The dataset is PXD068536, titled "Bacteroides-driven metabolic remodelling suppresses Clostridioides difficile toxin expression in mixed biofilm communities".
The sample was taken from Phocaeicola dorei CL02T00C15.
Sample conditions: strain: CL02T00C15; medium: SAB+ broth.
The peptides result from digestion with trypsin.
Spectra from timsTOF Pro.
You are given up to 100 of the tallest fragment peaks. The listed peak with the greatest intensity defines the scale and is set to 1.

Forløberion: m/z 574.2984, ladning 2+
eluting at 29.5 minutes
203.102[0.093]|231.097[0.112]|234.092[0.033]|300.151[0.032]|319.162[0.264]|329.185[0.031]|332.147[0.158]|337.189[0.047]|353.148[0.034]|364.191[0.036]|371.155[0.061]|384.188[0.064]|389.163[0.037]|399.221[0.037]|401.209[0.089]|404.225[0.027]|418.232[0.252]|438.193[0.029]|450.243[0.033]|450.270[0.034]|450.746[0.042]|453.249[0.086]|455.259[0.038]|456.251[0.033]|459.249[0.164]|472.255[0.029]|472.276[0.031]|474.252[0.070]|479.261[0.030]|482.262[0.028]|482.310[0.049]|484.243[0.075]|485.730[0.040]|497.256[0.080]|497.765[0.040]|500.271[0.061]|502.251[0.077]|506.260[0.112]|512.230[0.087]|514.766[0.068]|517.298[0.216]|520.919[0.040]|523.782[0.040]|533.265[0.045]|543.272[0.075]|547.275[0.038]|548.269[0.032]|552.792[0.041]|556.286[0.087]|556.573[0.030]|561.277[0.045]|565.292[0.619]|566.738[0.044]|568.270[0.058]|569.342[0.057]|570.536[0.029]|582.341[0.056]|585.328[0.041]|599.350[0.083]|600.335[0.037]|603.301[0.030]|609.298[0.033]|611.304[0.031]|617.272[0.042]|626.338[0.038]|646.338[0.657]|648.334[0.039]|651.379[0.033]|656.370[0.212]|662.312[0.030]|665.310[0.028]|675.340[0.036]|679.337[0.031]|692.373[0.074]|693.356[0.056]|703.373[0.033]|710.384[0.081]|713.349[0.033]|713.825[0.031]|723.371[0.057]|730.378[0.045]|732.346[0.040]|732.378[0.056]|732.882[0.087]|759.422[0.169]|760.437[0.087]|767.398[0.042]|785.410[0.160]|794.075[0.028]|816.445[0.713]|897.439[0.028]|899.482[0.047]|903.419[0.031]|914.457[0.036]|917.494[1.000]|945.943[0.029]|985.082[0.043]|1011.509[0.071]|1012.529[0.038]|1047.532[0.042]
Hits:
1. TETGIEVVGDK [firm, 99%]
Modifications: none
Formula: C48H82N12O20
Theoretical neutral mass: 1146.5768 Da
Error: +4.7 ppm
Explained intensity: 58%
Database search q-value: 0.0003
Order not fixed by the main ion series: G9-K11
Labelled peaks:
319.162	y3
418.232	y4
517.298	y5
646.338	y6
759.422	y7
816.445	y8
917.494	y9
459.249	y9^2
523.782	y10^2
231.097	b2
332.147	b3
389.163	b4
502.251	b5
401.209	y4-NH3
500.271	y5-NH3
899.482	y9-H2O
450.243	y9-H2O^2
450.746	y9-NH3^2
514.766	y10-H2O^2
371.155	b4-H2O
484.243	b5-H2O
203.102	a2
474.252	a5
565.292	precursor-H2O^2
399.221	internal GIEV